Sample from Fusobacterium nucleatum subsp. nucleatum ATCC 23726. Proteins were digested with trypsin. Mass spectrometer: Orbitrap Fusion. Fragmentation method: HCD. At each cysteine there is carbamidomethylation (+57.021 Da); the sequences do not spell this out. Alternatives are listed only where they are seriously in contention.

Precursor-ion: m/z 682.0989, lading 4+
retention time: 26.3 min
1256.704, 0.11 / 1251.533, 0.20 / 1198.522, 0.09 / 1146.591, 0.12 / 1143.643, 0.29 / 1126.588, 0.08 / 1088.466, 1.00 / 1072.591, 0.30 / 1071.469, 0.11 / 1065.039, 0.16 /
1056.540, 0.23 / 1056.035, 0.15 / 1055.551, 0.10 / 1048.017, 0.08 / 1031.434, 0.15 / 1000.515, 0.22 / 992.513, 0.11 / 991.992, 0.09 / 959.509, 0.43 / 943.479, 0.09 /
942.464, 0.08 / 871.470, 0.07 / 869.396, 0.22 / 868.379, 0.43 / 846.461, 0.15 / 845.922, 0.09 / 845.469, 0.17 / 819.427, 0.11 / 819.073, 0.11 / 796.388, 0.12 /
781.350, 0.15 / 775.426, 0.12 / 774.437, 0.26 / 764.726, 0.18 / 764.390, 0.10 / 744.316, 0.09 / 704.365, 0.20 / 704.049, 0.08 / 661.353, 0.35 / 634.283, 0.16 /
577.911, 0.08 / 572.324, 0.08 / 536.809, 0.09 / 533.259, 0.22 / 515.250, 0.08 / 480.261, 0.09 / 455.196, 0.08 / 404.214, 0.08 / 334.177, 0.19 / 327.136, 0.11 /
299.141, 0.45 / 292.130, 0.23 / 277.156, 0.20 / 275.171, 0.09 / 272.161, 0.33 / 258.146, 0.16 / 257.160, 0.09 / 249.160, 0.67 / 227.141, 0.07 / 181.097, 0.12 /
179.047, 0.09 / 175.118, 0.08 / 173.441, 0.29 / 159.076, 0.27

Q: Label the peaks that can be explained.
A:
y2 +QK 275.17
y3 +E 404.21
y4 +E 533.26
y5 +K 661.35
y6 +I 774.44
y7 +A 845.47
y8 +N 959.51
y8 2+ 480.26
y9 +L 1072.59
y9 2+ 536.81
y10 +A 1143.64
y10 2+ 572.32
y11 +I 1256.70
y16 2+ 943.48
y17 2+ +N 1000.52
y19 3+ +YQ 764.39
b2 +TG 159.08
b3 +I 272.16
y2-H2O 257.16
y2-NH3 258.15
y4-H2O 515.25
y17-NH3 2+ 991.99
y18-H2O 2+ 1055.55
y18-NH3 2+ 1056.04
GIY internal 334.18
YYQ internal 455.20
y19 3+ iso1 764.73
y18-NH3 2+ iso1 1056.54

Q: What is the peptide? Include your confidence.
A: TGIYYQNEEDKQIALNAIKEEQK, 99%

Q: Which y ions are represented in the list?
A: y2, y3, y4, y5, y6, y7, y8, y9, y10, y11, y16, y17 and y19.

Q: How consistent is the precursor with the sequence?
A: Computed m/z 682.0974, giving +2.1 ppm error.